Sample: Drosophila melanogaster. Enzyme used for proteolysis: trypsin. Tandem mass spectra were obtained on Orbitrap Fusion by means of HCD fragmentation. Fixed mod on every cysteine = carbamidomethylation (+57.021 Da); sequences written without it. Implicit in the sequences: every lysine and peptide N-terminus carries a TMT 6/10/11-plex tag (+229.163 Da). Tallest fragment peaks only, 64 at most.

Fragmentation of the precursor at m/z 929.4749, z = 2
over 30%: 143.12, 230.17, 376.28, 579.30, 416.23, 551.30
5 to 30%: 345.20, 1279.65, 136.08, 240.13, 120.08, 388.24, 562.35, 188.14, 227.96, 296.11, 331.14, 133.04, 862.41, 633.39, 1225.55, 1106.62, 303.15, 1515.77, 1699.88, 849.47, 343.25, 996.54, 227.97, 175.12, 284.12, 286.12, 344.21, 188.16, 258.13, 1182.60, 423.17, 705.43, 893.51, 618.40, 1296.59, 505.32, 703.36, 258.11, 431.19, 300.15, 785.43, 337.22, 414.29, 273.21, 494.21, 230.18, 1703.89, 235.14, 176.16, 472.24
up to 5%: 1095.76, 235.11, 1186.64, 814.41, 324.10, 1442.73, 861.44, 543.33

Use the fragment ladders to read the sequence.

Since the precursor at m/z 929.4749 has charge 2+, its neutral mass is 1856.935 Da.

y series, C-terminal residue first, counted from water plus a proton (19.018):
y1 376.28: +357.26 = K(+229.16)
y2 562.35: +186.07 = W
y3 633.39: +71.04 = A
y5 849.47: +216.08 = a gap that may be D + T, or E + S (this step gives no order)
y6 996.54: +147.07 = F
y? 1182.60: +186.06 = a gap that may be W, or A + D, or E + G (this step gives no order)
y? 1279.65: +97.05 = P
y? 1442.73: +163.08 = Y
Last y ion to whole peptide (MH+): 415.21 = a gap that may be A + D, or E + G, after taking off the terminal +229.16 (this step gives no order)

b ladder as read from the N-terminus, with a proton (1.007) as the base:
b1 345.20: +344.19 = D with the terminal +229.16
b2 416.23: +71.03 = A
b3 579.30: +163.07 = Y
b? 862.41: +283.11 = a gap, left open
b? 1225.55: +363.14 = a gap, left open
b? 1296.59: +71.04 = A
Subtract the last b ion from the whole peptide (MH+, less water): 543.34 = a gap that may be K(+229.16) + W (this step gives no order)

Reading, N- to C-terminus: DAYP(186.06 Da)F(216.08 Da)AWK (unresolved stretches are given as masses).

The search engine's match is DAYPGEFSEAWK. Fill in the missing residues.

Gap 186.06 -> GE (186.064)
Gap 216.08 -> SE (216.075)
Total: 1856.935 Da calculated, 1856.935 Da from the precursor.

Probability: 99%
Fragment ions: 376.28 -> y1 +K | 562.35 -> y2 +W | 633.39 -> y3 +A | 849.47 -> y5 +SE | 996.54 -> y6 +F | 1182.60 -> y8 +GE | 1279.65 -> y9 +P | 1442.73 -> y10 +Y | 345.20 -> b1 +D | 416.23 -> b2 +A | 579.30 -> b3 +Y | 862.41 -> b6 +PGE | 1225.55 -> b9 +FSE | 1296.59 -> b10 +A | 388.24 -> a2 | 551.30 -> a3 | 235.11 -> AY internal | 284.12 -> PGE internal | 431.19 -> PGEF internal | 120.08 -> imm. F | 136.08 -> imm. Y | 230.17 -> tag ion